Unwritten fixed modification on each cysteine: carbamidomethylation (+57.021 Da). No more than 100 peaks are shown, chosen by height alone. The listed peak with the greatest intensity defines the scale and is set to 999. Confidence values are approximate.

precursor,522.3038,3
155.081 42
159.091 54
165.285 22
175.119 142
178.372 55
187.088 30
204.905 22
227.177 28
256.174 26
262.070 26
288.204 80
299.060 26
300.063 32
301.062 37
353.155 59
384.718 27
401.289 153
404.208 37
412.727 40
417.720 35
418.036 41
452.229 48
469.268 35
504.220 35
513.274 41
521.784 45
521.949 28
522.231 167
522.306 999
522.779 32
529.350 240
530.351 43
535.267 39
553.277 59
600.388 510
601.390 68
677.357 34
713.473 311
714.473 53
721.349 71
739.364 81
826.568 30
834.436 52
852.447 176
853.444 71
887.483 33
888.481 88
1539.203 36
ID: TNHVTWLLAQIIR (99%)
Calculated monoisotopic mass: 1563.8885 Da
Bonds covered: 10 of 12
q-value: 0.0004
Fragment matches:
159.091 → imm(W)
175.119 → y1
227.177 → int. LL
288.204 → y2
353.155 → b3
401.289 → y3
417.720 → b7-H2O++
452.229 → b4
522.306 → precursor+++
529.350 → y4
530.351 → y4 isotope
535.267 → b5-H2O
553.277 → b5
600.388 → y5
601.390 → y5 isotope
713.473 → y6
714.473 → y6 isotope
721.349 → b6-H2O
739.364 → b6
826.568 → y7
834.436 → b7-H2O
852.447 → b7
853.444 → b7 isotope

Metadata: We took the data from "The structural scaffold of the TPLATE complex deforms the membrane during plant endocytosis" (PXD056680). Sample organism: Arabidopsis thaliana. Purified TPLATE complex crosslinked with DSSO in solution, reduced, alkylated, Trypsin/LysC digested; nanoLC on 50 cm μPAC C18 column, Orbitrap Fusion Lumos data-dependent acquisition with stepped HCD. Enzymatic digestion was performed using trypsin.